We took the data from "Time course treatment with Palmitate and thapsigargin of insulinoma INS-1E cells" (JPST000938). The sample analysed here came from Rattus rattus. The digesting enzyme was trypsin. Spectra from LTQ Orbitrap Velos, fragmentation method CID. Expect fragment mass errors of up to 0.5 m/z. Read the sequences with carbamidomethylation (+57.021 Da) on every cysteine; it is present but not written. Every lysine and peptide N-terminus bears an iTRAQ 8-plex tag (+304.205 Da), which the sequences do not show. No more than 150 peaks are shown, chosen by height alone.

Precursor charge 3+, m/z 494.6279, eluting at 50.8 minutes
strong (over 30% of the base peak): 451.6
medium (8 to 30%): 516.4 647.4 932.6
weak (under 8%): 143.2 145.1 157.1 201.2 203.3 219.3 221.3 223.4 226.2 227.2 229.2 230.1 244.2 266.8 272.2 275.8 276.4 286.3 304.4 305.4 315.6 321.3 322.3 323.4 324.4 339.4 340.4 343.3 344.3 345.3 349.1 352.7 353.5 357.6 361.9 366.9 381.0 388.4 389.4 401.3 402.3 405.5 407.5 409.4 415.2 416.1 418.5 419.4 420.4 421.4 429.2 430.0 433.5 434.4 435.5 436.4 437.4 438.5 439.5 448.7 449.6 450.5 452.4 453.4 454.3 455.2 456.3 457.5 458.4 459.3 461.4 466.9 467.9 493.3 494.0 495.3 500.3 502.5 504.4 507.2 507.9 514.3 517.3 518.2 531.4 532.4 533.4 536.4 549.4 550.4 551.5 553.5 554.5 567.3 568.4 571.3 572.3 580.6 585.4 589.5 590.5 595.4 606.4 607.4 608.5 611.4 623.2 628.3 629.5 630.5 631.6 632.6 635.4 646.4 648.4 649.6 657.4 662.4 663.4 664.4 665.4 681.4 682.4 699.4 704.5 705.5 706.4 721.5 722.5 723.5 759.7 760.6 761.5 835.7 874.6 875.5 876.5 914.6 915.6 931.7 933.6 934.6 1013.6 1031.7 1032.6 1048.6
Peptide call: NLDIN[Deamidated]GVK - 99%
Modifications: deamidation on N5
Formula: C51[13C]14H112N16[15N]2O20
Calculated monoisotopic mass: 1480.8711 Da
Mass error: -6.2 ppm
Explained intensity: 67%
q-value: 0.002
Ions assigned:
b4++	381.0
y5++	418.5
b1	419.4
b1 M+1	420.4
b5++	438.5
y1	451.6
b7++	516.4
y2	550.4
y2 M+1	551.5
y3-H2O	589.5
y3-H2O M+1	590.5
y3	607.4
y3 M+1	608.5
b3	647.4
b3 M+1	648.4
y4	722.5
y4 M+1	723.5
b4	760.6
b4 M+1	761.5
b5	875.5
b5 M+1	876.5
b6	932.6